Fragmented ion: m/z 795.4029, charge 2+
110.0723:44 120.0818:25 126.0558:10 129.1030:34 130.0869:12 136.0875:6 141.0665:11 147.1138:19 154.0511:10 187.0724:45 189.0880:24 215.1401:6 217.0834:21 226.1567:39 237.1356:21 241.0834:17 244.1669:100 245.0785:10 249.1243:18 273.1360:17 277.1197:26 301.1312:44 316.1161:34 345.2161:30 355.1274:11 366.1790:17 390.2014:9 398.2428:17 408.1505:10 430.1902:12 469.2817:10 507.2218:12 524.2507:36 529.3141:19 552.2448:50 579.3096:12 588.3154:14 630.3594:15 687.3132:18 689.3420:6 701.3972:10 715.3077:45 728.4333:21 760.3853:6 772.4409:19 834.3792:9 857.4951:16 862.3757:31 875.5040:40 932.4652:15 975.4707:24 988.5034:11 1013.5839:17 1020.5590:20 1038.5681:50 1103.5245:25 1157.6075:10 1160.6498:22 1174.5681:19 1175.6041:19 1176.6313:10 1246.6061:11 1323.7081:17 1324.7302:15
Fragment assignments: y1 (147.1138) | y2 (244.1669) | y3 (345.2161) | y7 (728.4333) | y8 (875.5040) | y9 (1038.5681) | y10²⁺ (588.3154) | b2 (187.0724) | b3 (316.1161) | b5 (552.2448) | b6 (715.3077) | b7 (862.3757) | b8 (975.4707) | b9 (1103.5245) | b10 (1174.5681) | y1-H2O (129.1030) | y1-NH3 (130.0869) | y2-H2O (226.1567) | y4-H2O (398.2428) | y5-H2O (469.2817) | y8-H2O (857.4951) | y9-H2O (1020.5590) | y10-H2O (1157.6075) | y10-H2O²⁺ (579.3096) | a5 (524.2507) | a6 (687.3132) | a7 (834.3792) | int(DE-CO) (217.0834) | int(VH) (237.1356) | int(DE) (245.0785) | int(HY-CO) (273.1360) | int(HY) (301.1312) | int(EVH) (366.1790) | immonium H (110.0723) | immonium F (120.0818)
Putative IDs: {"ADEVHYFLQAATPK": "99%"}
PTMs: none
Calculated mass: 1588.7886 Da
Precursor mass error: +1.7 ppm
Bonds covered: 12 of 13
Species: Homo sapiens
Precursor neutral mass: 1588.791 Da

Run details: The sample originates from Homo sapiens. The spectra were recorded with HCD fragmentation.